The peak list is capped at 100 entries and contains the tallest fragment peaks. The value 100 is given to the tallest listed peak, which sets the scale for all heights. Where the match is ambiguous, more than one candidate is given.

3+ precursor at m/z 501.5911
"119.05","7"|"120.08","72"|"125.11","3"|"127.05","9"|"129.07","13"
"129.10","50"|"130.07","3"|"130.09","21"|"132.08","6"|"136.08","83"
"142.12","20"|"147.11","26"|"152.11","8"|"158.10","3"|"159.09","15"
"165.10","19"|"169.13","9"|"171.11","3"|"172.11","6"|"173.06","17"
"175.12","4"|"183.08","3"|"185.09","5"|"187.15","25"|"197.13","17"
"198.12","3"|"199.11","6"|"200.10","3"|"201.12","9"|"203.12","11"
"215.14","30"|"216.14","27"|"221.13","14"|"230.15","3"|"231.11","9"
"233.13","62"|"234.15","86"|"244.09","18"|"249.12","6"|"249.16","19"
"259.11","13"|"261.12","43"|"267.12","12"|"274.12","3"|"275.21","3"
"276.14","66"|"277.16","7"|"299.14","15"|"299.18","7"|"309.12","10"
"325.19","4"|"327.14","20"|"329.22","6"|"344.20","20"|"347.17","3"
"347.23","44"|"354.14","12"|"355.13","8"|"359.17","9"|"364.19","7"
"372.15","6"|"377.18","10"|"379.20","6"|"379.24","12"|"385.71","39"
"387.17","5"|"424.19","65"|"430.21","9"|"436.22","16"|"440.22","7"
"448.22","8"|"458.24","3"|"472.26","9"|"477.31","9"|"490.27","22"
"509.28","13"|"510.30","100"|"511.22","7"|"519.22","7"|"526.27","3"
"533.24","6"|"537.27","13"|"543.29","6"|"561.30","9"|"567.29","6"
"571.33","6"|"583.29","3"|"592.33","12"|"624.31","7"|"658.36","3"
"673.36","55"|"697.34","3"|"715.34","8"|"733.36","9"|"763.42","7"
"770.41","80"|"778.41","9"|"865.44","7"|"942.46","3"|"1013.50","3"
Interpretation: LTFQAGDPYYISK - near certain, 99%
PTMs: none | Calculated mass: 1501.7453 Da | Precursor mass error: +4.1 ppm | Intensity explained: 79% | Protein match: DNA (cytosine-5)-methyltransferase 3A (DNMT3A, Q9Y6K1) | Protein's organism: Homo sapiens | Order not shown by the fragments: L1-T2, F3-Q4, G6-D7
Interpreted peaks:
- Imm-F, 120.08
- int(AG), 129.07
- y1-H2O, 129.10
- y1-NH3, 130.09
- Imm-Y, 136.08
- y1, 147.11
- int(QA-CO), 172.11
- int(GD), 173.06
- a2, 187.15
- b2-H2O, 197.13
- int(QA), 200.10
- int(IS), 201.12
- b2, 215.14
- y2-H2O, 216.14
- int(TF-CO), 221.13
- int(TF-H2O), 231.11
- int(PY-CO), 233.13
- y2, 234.15
- int(AGD), 244.09
- int(TF), 249.12
- int(YI-CO), 249.16
- int(PY), 261.12
- int(FQ), 276.14
- int(YI), 277.16
- int(YY-CO), 299.14
- int(YY), 327.14
- y3-H2O, 329.22
- b3-H2O, 344.20
- int(FQA), 347.17
- y3, 347.23
- int(TFQ-H2O), 359.17
- int(YIS), 364.19
- int(QAGD), 372.15
- int(TFQ), 377.18
- y6++, 385.71
- int(PYY), 424.19
- y11+++, 430.21
- int(YYI), 440.22
- int(TFQA), 448.22
- b4-H2O, 472.26
- b4, 490.27
- y4, 510.30
- int(PYYI), 537.27
- b5, 561.30
- int(PYYIS), 624.31
- y5, 673.36
- b7-H2O, 715.34
- b7, 733.36
- y6, 770.41
- y8, 942.46
- y9, 1013.50

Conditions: Sampled organism(s): Homo sapiens. The digest was prepared with trypsin. How were the ions fragmented? By HCD.